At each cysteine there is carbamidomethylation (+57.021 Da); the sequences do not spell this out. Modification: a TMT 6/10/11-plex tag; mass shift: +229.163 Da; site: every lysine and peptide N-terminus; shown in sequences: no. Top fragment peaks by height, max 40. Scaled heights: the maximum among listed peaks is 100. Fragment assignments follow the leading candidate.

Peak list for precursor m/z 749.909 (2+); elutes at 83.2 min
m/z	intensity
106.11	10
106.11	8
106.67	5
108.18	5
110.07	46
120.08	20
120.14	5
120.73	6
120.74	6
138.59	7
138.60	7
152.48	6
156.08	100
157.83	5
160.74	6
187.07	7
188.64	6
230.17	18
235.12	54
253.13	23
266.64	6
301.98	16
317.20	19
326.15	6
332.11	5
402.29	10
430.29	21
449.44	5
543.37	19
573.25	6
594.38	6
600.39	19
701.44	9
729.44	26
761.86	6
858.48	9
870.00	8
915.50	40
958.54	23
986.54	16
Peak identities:
* 156.08 = y1
* 235.12 = y2-H2O
* 110.07 = imm(H)
* 915.50 = b7
* 729.44 = b5
* 253.13 = y2
* 958.54 = a8
* 430.29 = b2
* 120.08 = imm(F)
* 317.20 = b1
* 543.37 = b3
* 600.39 = b4
* 230.17 = cleaved tag
* 986.54 = b8
* 402.29 = a2
* 701.44 = a5
* 858.48 = b6
* 187.07 = internal-GE
Potential peptides:
- SILGEEGALFPH [confident]
Calculated monoisotopic mass: 1497.8030 Da | Observed mass: 1497.803 Da | Cleavage: one end was not made by the enzyme | Residues whose order the peaks leave open: L9-F10

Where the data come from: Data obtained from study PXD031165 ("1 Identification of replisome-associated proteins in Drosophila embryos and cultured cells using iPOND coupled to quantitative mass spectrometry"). The origin of the sample is Drosophila melanogaster. Sample conditions: material: whole embryos; time: 3-5 h after egg laying (post-MZT); extract: iPOND streptavidin pull-down of EdU-labelled nascent chromatin; multiplexed conditions: EdU pulse and thymidine chase replicates. Protease for the digest: trypsin. The experiment used HCD for fragmentation.